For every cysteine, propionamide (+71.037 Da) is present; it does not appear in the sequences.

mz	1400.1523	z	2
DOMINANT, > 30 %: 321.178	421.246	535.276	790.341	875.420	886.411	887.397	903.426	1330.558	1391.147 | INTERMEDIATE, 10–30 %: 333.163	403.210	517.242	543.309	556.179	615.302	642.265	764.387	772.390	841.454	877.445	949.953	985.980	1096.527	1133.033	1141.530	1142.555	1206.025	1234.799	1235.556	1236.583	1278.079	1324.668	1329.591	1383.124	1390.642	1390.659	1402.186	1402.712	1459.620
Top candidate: LMSANASDLPLNIECFMN[Deamidated]DLDVSSK (70%)
Matched peaks: y3 = 321.178, b5 = 517.242, y5 = 535.276, b8 = 790.341, b9-17 = 886.411, b9 = 903.426, b11-17 = 1096.527, y20-18^2 = 1133.033, y23^2 = 1278.079, y11 = 1330.558, p-18^2 = 1391.147, y12 = 1459.620

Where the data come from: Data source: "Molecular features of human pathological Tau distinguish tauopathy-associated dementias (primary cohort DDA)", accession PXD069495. The sample material stems from Homo sapiens. Conditions of this sample: material: cerebral cortex; clinical group: Alzheimer disease; extract: sarkosyl-insoluble fraction. Digestion protease: trypsin. Instrument of acquisition: timsTOF Pro.